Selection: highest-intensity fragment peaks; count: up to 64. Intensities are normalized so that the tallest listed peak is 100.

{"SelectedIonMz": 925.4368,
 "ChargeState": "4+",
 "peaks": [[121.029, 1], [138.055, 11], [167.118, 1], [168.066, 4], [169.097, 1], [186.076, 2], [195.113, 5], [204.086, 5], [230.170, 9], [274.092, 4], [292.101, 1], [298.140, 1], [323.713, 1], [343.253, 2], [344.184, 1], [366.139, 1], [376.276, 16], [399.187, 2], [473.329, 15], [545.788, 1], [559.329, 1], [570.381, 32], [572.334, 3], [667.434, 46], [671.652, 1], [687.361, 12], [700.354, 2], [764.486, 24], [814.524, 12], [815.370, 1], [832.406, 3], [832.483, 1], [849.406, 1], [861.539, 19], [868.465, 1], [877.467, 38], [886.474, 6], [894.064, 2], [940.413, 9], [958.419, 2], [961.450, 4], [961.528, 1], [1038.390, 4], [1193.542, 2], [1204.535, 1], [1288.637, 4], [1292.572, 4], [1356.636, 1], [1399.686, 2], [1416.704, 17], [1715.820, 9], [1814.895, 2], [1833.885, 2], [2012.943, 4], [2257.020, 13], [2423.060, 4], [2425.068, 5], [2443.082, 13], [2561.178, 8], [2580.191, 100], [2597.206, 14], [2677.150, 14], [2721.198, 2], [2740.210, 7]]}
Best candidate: (+229.16)-RADDFPVRDDPSDVT(+79.97)DEDEGPAEPPPPPK(+229.16)
Est. probability: 0.75
Other possibilities: (+229.16)-RADDFPVRDDPS(+79.97)DVTDEDEGPAEPPPPPK(+229.16) (0.25)
The doubt is over which residue is modified.
From protein: Rab-like protein 6 (RABL6, Q3YEC7) | Residues: 585-613 | Protein's organism: Homo sapiens
Annotation under the best match: 167.118 PP-CO internal, 169.097 PA internal, 195.113 PP internal, 230.170 whole tag, 298.140 PAE internal, 344.184 b4^2, 376.276 y1, 399.187 PSDV internal, 473.329 y2, 570.381 y3, 572.334 b3, 667.434 y4, 687.361 b4, 764.486 y5, 849.406 b13-H2O^2, 861.539 y6, 1193.542 b19-H3PO4^2, 1399.686 b10-NH3, 1416.704 b10, 1715.820 b13, 1814.895 b14, 2012.943 b16-H3PO4, 2257.020 b18-H3PO4, 2443.082 b20-H3PO4, 2740.210 b23-H3PO4

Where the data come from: The sample derives from Homo sapiens. Sample details: strain: hiPSC-derived retinal pigment epithelium (from IMR-90 fibroblast iPSCs); material: cells. Cleaved with trypsin. Measurements were performed with Q Exactive as the instrument. Charge deconvolution was applied to those fragments whose charge was readable.